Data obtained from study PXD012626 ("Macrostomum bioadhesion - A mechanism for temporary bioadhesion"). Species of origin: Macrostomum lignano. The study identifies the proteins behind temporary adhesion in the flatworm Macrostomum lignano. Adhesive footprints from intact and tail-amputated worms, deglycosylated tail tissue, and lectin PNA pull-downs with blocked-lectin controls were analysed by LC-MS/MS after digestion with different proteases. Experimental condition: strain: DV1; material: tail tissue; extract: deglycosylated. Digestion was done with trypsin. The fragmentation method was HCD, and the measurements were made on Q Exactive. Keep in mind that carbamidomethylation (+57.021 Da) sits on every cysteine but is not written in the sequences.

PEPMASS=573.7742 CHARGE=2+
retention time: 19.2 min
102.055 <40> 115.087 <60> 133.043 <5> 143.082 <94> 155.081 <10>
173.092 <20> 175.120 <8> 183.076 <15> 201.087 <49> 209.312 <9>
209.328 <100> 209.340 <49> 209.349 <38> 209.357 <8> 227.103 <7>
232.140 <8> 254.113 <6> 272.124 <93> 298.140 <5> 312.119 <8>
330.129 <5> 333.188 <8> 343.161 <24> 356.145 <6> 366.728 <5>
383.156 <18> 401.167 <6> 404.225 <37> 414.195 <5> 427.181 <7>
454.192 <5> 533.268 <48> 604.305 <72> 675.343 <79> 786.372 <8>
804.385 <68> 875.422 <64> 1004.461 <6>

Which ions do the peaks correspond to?
175.120 -> y1 | 232.140 -> y2 | 333.188 -> y3 | 404.225 -> y4 | 533.268 -> y5 | 604.305 -> y6 | 675.343 -> y7 | 804.385 -> y8 | 875.422 -> y9 | 1004.461 -> y10 | 143.082 -> b2 | 272.124 -> b3 | 343.161 -> b4 | 786.372 -> y8-18 | 254.113 -> b3-18 | 454.192 -> b5-18 | 115.087 -> a2 | 155.081 -> internal AT-18 | 173.092 -> internal AT | 183.076 -> internal AE-18 | 201.087 -> internal AE | 312.119 -> internal EAE-18 | 330.129 -> internal EAE | 401.167 -> internal AEAE | 102.055 -> imm E

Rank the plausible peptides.
AAEAEAAEATGR
Conf.: almost certain
Close rivals: none close

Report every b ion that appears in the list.
b2, b3 and b4.

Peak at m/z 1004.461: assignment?
m/z 1004.461 is identified as y10, representing the last 10 residues (EAEAAEATGR), charge 1+.